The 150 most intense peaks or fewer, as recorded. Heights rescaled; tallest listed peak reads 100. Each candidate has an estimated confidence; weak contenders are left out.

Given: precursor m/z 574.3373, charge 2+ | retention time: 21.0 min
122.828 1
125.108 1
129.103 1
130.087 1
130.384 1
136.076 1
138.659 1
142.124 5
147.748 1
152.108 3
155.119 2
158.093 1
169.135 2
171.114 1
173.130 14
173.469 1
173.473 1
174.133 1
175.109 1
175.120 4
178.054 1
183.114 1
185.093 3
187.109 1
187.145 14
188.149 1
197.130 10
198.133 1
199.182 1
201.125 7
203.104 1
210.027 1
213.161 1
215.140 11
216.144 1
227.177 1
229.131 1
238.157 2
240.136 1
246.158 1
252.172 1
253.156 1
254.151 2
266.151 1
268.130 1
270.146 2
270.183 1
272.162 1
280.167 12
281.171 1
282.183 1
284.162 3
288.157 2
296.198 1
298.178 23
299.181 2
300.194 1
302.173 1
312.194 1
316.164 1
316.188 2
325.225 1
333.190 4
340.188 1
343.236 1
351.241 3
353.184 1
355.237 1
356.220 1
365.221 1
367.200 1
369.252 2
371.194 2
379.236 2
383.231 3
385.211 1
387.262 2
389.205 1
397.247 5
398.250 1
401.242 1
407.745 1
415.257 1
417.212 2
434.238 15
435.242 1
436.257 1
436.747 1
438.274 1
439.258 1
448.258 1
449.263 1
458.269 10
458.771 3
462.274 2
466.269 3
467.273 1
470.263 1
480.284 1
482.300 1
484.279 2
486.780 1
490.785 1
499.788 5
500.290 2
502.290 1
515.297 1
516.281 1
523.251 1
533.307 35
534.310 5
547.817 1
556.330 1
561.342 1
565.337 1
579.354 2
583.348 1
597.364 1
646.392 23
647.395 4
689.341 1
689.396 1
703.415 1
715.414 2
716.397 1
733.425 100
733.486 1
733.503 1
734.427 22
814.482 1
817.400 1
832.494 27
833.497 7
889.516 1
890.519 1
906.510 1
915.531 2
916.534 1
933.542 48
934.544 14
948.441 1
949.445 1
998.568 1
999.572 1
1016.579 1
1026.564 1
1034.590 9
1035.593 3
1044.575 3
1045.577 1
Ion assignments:
175.12 y1+
246.16 y2+
333.19 y3+
434.24 y4+
533.31 y5+
646.39 y6+
733.43 y7+
832.49 y8+
933.54 y9+
1034.59 y10+
215.14 b2+
316.19 b3+
415.26 b4+
502.29 b5+
158.09 y1-NH3+
229.13 y2-NH3+
316.16 y3-NH3+
417.21 y4-NH3+
515.30 y5-H2O+
516.28 y5-NH3+
715.41 y7-H2O+
716.40 y7-NH3+
814.48 y8-H2O+
407.75 y8-H2O++
915.53 y9-H2O+
458.27 y9-H2O++
1016.58 y10-H2O+
197.13 b2-H2O+
298.18 b3-H2O+
397.25 b4-H2O+
484.28 b5-H2O+
597.36 b6-H2O+
187.15 a2+
387.26 a4+
565.34 prec-H2O++
173.13 internal TV-CO
175.11 internal TT-CO
183.11 internal TV-H2O
185.09 internal TT-H2O
187.11 internal VS
201.13 internal TV
203.10 internal TT
213.16 internal IV
270.15 internal TVS-H2O
282.18 internal VSI-H2O
284.16 internal TTV-H2O
288.16 internal TVS
300.19 internal VSI
302.17 internal TTV
389.21 internal TTVS
401.24 internal TVSI
174.13 internal TV-CO isotope
188.15 a2+ isotope
198.13 b2-H2O+ isotope
216.14 b2+ isotope
299.18 b3-H2O+ isotope
398.25 b4-H2O+ isotope
435.24 y4+ isotope
458.77 y9-H2O++ isotope
534.31 y5+ isotope
647.40 y6+ isotope
734.43 y7+ isotope
833.50 y8+ isotope
916.53 y9-H2O+ isotope
934.54 y9+ isotope
1035.59 y10+ isotope
Best match: LTTVSIVTSAR - almost certain, 99%
Modifications: none
Elemental formula: C49H90N14O17
Matched intensity: 82%
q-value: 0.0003
Neutral mass: 1146.660 Da
Residues whose order the peaks leave open: none

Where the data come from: The sample analysed here came from Candidatus Kuenenia stuttgartensis. Conditions of this sample: run type: fraction series; strain: CSTR1; material: cell extract; extract: size exclusion fraction F4 (0.5 mL); fraction: F4. Protein cleavage by trypsin. Spectra from Orbitrap Fusion, fragmentation method HCD.